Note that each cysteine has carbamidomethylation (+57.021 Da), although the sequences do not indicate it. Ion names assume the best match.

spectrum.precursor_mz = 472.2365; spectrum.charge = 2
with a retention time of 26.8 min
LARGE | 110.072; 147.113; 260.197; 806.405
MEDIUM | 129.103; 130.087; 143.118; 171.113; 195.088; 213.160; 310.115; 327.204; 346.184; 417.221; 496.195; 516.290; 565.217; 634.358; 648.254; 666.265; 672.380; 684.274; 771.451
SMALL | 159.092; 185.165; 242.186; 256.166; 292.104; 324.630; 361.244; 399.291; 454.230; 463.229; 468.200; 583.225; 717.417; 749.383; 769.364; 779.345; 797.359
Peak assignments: 110.072 -> immonium H | 129.103 -> y1-H2O+ | 130.087 -> y1-NH3+ | 147.113 -> y1+ | 159.092 -> immonium W | 195.088 -> b2+ | 242.186 -> y2-H2O+ | 260.197 -> y2+ | 292.104 -> b3-H2O+ | 310.115 -> b3+ | 361.244 -> y3+ | 463.229 -> precursor-H2O++ | 468.200 -> a4+ | 496.195 -> b4+ | 565.217 -> b5-H2O+ | 583.225 -> b5+ | 634.358 -> y5+ | 666.265 -> b6-H2O+ | 684.274 -> b6+ | 749.383 -> y6+ | 769.364 -> a7+ | 779.345 -> b7-H2O+ | 797.359 -> b7+ | 806.405 -> y7+
Top hit: HGDWSTLK, 0.99
Modifications: none
Molecular formula: C42H62N12O13
Mass error: +2.7 ppm
Protein match: Cytoplasmic dynein 2 intermediate chain 2 (DYNC2I2, Q96EX3)
Protein positions: 185-192
Measured neutral mass: 942.458 Da
Residues whose order the peaks leave open: none

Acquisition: Organism(s): Homo sapiens. How were the ions fragmented? By HCD.